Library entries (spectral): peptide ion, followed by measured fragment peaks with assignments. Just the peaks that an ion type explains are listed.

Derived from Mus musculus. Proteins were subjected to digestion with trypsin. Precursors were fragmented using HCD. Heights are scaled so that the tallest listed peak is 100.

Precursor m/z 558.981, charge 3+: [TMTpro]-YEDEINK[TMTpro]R
136.076 11 immonium Y
175.119 61 y1
305.215 34 tag ion
417.778 41 y4 2+
468.278 25 b1
482.299 100 y5 2+
539.813 19 y6 2+
597.320 11 b2
704.436 21 y3-NH3
712.348 75 b3
841.390 54 b4
954.476 13 b5
Confidence in the match: 99%